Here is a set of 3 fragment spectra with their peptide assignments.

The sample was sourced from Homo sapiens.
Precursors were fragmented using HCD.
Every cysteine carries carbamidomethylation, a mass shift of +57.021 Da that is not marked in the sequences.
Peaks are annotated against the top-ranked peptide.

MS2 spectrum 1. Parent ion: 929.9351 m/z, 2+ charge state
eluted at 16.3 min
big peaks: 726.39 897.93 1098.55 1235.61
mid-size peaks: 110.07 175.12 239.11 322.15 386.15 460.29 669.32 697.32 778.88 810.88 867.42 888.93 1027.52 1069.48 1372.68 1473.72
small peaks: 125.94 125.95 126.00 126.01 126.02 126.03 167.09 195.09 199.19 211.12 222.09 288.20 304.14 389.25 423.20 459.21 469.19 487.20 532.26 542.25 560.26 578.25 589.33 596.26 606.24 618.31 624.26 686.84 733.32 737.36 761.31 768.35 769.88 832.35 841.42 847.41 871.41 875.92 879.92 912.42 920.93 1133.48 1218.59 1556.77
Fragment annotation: y1 +R 175.12, y2 +L 288.20, y3 +T 389.25, y4 +A 460.29, y5 +E 589.33, y6 +H 726.39, y7 +D 841.42, y9 +VS 1027.52, y10 +A 1098.55, y11 +H 1235.61, y11++ 618.31, y12 +H 1372.68, y12++ 686.84, y13 +T 1473.72, y13++ 737.36, y14++ +M(ox) 810.88, b2 +TH 239.11, b3 +M(ox) 386.15, b4 +T 487.20, b5 +H 624.26, b6 +H 761.31, b7 +A 832.35, b10 +VSD 1133.48, y11-NH3 1218.59, y14-CH4SO 1556.77, y14-CH4SO++ 778.88, b3-CH4SO 322.15, b4-CH4SO 423.20, b4-H2O 469.19, b5-CH4SO 560.26, b5-H2O 606.24, b6-CH4SO 697.32, b7-CH4SO 768.35, b8-CH4SO 867.42, b10-CH4SO 1069.48, a2 211.12, a5 596.26, a6 733.32, precursor-CH4SO++ 897.93, precursor-H2O++ 920.93, imm H 110.07
Assignment: THM(ox)THHAVSDHEATLR - 99%
Calculated mass: 1857.8540 Da; Cleavages seen: 13 of 15; Order not fixed by the main ion series: T1-H2, V8-S9

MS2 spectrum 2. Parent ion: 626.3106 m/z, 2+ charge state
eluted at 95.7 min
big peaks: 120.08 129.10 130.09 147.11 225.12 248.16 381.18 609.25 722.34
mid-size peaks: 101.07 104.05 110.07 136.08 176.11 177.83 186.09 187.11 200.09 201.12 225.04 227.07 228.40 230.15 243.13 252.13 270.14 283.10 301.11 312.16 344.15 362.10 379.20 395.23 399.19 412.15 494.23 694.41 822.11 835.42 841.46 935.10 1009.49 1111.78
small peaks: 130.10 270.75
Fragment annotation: y1 +K 147.11, y2 +T 248.16, y3 +M 379.20, y4 +D 494.23, y5 +D 609.25, y6 +L 722.34, y7 +L 835.42, y9 +SS 1009.49, b2 +(ac)-SL 243.13, y1-H2O 129.10, y1-NH3 130.09, y2-H2O 230.15, b2-H2O 225.12, b3-H2O 312.16, b4-H2O 399.19, int(LS) 201.12, int(LDD) 344.15, imm M 104.05
Assignment: (ac)-SLSSLLDDMTK - 99%
Calculated mass: 1250.6064 Da; Cleavages seen: 8 of 10; Protein match: Zyxin (ZYX, Q15942); Order not fixed by the main ion series: S1-L2

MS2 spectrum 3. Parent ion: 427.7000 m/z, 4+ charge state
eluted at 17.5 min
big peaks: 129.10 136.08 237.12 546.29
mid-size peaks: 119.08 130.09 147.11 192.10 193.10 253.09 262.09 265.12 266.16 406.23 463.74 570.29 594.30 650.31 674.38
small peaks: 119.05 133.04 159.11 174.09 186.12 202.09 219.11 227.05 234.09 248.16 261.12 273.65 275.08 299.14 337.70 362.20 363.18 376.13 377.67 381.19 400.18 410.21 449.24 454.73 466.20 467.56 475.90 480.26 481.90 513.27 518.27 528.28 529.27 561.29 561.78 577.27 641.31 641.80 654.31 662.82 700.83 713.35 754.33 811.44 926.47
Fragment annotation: y1 +K 147.11, y2 +T 248.16, y3 +N 362.20, y4 +S 449.24, y5 +P 546.29, y5++ 273.65, y6 +K 674.38, y6++ 337.70, y7 +H 811.44, y7++ 406.23, y8 +D 926.47, y8++ 463.74, y9++ +V 513.27, y10++ +N 570.29, y11++ +C 650.31, y12++ +T 700.83, y12+++ 467.56, y1-H2O 129.10, y1-NH3 130.09, y5-H2O 528.28, y8-H2O++ 454.73, y10-H2O++ 561.29, y10-NH3++ 561.78, y11-H2O++ 641.31, y11-NH3++ 641.80, int(TC-CO) 234.09, int(YT-CO) 237.12, int(DH) 253.09, int(TC) 262.09, int(YT) 265.12, int(HK) 266.16, int(CN) 275.08, int(PSN) 299.14, int(TCN) 376.13, int(DHK) 381.19, int(PSNT) 400.18, int(NVDH) 466.20, int(VDHK) 480.26, imm C(cam) 133.04, imm Y 136.08
Assignment: (carb)-TYTCNVDHKPSNTK - 99%
Calculated mass: 1706.7682 Da; Cleavages seen: 12 of 13; Order not fixed by the main ion series: T1-Y2